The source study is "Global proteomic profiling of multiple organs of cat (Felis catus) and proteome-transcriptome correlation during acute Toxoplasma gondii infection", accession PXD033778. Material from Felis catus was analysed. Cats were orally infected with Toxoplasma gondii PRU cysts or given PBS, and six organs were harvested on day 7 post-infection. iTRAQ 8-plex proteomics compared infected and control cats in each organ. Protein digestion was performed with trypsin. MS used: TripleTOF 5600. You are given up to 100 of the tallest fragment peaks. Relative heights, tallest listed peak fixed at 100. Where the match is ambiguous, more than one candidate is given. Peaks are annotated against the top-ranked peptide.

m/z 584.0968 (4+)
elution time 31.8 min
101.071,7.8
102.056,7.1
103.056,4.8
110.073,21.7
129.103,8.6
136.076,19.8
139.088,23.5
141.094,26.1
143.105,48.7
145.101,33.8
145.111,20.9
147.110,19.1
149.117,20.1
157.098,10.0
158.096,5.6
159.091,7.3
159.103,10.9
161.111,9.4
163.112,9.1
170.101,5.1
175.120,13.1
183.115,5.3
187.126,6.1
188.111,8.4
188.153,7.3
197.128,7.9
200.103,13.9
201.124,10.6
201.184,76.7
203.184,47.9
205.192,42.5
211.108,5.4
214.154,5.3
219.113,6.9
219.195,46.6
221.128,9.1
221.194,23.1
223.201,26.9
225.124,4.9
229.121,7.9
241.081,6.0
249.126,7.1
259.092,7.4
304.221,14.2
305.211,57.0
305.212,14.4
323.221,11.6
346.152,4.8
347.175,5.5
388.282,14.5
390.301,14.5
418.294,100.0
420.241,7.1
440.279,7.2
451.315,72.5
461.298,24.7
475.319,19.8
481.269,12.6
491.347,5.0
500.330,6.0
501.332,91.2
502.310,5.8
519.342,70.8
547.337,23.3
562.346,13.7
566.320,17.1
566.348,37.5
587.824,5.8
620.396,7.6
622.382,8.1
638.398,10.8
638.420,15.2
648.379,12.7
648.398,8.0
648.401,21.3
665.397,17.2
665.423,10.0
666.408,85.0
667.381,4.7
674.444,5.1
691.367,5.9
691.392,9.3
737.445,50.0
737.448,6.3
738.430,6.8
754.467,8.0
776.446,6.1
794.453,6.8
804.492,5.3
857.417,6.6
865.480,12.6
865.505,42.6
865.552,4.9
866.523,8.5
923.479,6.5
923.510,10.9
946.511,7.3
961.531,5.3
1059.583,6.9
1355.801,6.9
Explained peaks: 101.071 (Imm-Q), 102.056 (Imm-E), 305.212 (whole tag), 390.301 (a1), 418.294 (b1), 451.315 (y1), 491.347 (a2), 501.332 (b2-H2O), 519.342 (b2), 566.348 (y2), 638.420 (a3), 648.379 (y3-NH3), 648.401 (b3-H2O), 666.408 (b3), 674.444 (QLK(+304.21) internal), 691.392 (K(+304.21)EE internal), 737.448 (b4), 776.446 (y4-H2O), 794.453 (y4), 865.505 (b5), 923.510 (y5), 1355.801 (y6)
Suggested sequence: (+304.21)-LTFAQLK(+304.21)EEVDK(+304.21) (high)
Mods: an iTRAQ 8-plex tag on the N-terminus, an iTRAQ 8-plex tag on K7 and an iTRAQ 8-plex tag on K12
Precursor error: -8.1 ppm
Bonds covered: 10 of 11
Source protein: Medium-chain acyl-CoA ligase ACSF2, mitochondrial (ACSF2, A0ABI8ADC0)
Taxon: Felis catus
Precursor neutral mass: 2332.358 Da
Order not shown by the fragments: E9-V10